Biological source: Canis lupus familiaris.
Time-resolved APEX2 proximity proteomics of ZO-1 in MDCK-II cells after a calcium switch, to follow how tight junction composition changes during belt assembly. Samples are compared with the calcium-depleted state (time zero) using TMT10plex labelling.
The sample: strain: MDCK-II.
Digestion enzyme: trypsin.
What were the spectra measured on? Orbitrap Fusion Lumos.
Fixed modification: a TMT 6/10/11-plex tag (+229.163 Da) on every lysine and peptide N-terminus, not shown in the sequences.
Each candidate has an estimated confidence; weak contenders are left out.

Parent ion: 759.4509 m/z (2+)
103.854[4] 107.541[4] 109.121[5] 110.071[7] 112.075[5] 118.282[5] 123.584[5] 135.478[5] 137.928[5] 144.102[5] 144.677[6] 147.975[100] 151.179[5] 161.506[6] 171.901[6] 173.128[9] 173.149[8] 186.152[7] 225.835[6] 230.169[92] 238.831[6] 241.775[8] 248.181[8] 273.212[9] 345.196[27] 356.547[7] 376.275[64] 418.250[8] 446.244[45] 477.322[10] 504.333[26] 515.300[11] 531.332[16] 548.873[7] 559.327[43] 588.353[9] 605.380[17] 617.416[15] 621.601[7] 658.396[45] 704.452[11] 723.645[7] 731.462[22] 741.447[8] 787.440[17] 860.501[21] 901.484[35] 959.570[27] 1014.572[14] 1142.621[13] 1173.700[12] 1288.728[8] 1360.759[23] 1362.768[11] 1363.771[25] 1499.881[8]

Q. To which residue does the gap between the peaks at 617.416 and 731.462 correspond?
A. The two peaks differ by 114.046; this matches asparagine (N), residue mass 114.043.

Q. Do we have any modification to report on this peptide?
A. No modification to report.

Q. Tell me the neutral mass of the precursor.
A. Evaluating 2 × (m/z − 1.00728) gives 1516.887 Da.

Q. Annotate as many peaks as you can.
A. 230.169 = cleaved tag; 345.196 = b1; 376.275 = y1; 418.250 = a2; 446.244 = b2; 504.333 = y2; 531.332 = a3; 559.327 = b3; 617.416 = y3; 658.396 = b4; 731.462 = y4; 787.440 = b5; 860.501 = y5; 901.484 = b6; 959.570 = y6; 1014.572 = b7; 1142.621 = b8; 1173.700 = y8

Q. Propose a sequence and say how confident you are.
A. DTIVENIQK (99%)